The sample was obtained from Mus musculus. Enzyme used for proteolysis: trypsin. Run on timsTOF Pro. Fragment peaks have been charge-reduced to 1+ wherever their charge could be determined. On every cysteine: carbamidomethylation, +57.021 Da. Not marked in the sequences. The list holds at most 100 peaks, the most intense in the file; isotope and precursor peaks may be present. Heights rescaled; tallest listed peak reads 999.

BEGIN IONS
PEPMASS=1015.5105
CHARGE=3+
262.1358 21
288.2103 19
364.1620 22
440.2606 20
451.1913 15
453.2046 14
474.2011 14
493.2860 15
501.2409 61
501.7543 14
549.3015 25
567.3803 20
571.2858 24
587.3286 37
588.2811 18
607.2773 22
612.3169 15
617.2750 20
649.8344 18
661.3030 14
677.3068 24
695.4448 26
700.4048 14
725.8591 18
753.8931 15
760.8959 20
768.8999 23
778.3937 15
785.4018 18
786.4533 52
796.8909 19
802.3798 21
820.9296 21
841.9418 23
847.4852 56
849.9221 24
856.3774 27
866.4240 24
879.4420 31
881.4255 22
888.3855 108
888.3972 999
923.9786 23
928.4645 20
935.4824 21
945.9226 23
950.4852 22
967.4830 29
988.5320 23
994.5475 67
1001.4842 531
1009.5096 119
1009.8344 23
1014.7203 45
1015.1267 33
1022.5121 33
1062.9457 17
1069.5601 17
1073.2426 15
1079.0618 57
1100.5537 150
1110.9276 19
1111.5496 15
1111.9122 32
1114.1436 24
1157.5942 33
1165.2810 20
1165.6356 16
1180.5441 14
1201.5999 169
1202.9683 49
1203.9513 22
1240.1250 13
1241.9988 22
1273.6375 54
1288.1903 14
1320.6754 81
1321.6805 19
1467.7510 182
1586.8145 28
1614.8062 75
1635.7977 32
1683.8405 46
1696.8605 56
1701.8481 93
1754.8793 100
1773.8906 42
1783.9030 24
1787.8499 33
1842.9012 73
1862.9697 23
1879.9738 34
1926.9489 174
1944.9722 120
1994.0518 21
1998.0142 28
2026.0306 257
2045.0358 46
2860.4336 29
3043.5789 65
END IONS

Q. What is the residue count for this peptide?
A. Its length is 26 residues.

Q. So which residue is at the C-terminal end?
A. R, that is, arginine.

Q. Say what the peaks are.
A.
mz,ion
677.3068,y6
888.3972,y8 +PN
1001.4842,y9 +I
501.2409,y9^2+
1100.5537,y10 +V
1201.5999,y11 +T
587.3286,b5
847.4852,b7 +FI
994.5475,b8 +F
1157.5942,b9 +Y
1320.6754,b10 +Y
1467.7510,b11 +F
1614.8062,b12 +F
1701.8481,b13 +S
1944.9722,b16 +AAT
1022.5121,b17^2+ +V
1079.0618,b18^2+ +I
725.8591,b11-17^2+
1683.8405,b13-18
1754.8793,b14-18
1926.9489,b16-18
2026.0306,b17-18
1586.8145,a12
1009.5096,parent-18^3+
440.2606,int(PRSV)
474.2011,int(FYY)
1321.6805,b10 iso1

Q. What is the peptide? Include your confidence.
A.
1. FPRSVFIFYYFFSAATVIPNCGGDLR (confidence 0.99)

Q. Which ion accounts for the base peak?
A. m/z 888.3972 is y8: the last 8 residues (PNCGGDLR), charge 1+.

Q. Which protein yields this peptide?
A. CUB and zona pellucida-like domain-containing protein 1 (Cuzd1, P70412), residues 134 to 159.